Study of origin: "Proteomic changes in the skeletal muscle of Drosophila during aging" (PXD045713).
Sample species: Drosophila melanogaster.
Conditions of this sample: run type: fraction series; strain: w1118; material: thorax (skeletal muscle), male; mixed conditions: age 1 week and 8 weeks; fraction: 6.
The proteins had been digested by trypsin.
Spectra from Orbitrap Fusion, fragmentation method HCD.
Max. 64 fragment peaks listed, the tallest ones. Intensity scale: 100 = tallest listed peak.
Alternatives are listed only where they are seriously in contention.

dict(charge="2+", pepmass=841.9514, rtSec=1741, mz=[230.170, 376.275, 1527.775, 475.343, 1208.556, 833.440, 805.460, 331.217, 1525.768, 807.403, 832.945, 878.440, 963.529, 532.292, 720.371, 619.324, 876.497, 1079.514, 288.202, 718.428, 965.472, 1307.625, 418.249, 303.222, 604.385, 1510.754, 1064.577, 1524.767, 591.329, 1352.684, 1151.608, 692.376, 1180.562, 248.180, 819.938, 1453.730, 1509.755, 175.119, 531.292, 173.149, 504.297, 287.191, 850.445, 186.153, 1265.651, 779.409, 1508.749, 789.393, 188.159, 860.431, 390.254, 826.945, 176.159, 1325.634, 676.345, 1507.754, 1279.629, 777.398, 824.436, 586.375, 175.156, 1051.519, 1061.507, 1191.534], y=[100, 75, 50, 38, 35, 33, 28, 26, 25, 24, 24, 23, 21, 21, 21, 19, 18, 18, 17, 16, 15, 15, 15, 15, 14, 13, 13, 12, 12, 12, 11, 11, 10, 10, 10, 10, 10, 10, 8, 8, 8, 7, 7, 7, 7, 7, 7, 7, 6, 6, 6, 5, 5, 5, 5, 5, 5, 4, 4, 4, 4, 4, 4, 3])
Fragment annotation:
ion	m/z
whole tag	230.17
a1	303.22
b1	331.22
y1	376.28
a2	390.25
b2	418.25
y2	475.34
a3	504.30
b3	532.29
y3-18	586.38
a4	591.33
y3	604.39
b4	619.32
a5	692.38
y4	718.43
b5	720.37
a6	779.41
b6-18	789.39
y5	805.46
b6	807.40
p-18(2+)	832.95
p-17(2+)	833.44
a7	850.45
b7-18	860.43
y6	876.50
b7	878.44
y7	963.53
b8	965.47
a9	1051.52
b9-18	1061.51
y8	1064.58
b9	1079.51
y9	1151.61
a10	1180.56
b10-17	1191.53
b10	1208.56
y10	1265.65
a11	1279.63
b11	1307.63
y11	1352.68
Proposed peptides:
#1 (+229.16)-TSNSTSASNEVK(+229.16) 0.99
Modified residues: a TMT 6/10/11-plex tag on the N-terminus and a TMT 6/10/11-plex tag on K12
Molecular formula: C63[13C]8H121N17[15N]2O27
Calculated mass: 1681.8888 Da
Share of listed intensity explained: 75%
Precursor neutral mass: 1681.888 Da
Residues whose order the peaks leave open: none